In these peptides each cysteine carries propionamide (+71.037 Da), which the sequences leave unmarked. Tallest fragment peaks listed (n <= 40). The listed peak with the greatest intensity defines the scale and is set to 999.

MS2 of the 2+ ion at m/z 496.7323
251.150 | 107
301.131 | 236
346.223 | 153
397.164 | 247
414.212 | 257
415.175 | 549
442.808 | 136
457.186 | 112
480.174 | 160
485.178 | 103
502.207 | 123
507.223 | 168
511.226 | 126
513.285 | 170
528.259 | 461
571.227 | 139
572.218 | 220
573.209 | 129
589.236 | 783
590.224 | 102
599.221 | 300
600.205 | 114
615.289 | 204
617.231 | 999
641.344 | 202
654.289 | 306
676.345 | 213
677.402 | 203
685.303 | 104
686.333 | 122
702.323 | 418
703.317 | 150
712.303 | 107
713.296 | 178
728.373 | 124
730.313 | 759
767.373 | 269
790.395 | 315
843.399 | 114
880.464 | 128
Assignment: DSNYHLLM
P(correct): 99%
Competing matches: none in contention
Mods: none; Calculated monoisotopic mass: 991.4433 Da; Explained intensity: 61%; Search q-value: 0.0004; Cleavage: one end was not made by the enzyme
Identified fragments: internal-YHL (414.212), internal-NYH (415.175), b4 (480.174), internal-SNYH (502.207), y4 (513.285), internal-NYHL (528.259), a5 (589.236), b5-H2O (599.221), b5-NH3 (600.205), b5 (617.231), y5 (676.345), a6 (702.323), b6-H2O (712.303), b6-NH3 (713.296), b6 (730.313), y6 (790.395), b7 (843.399)

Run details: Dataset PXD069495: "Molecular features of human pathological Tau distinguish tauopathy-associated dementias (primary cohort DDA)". The sample originates from Homo sapiens. The sample: material: cerebral cortex; clinical group: chronic traumatic encephalopathy; extract: sarkosyl-insoluble fraction. Protein digestion was performed with trypsin. MS/MS acquired on timsTOF Pro.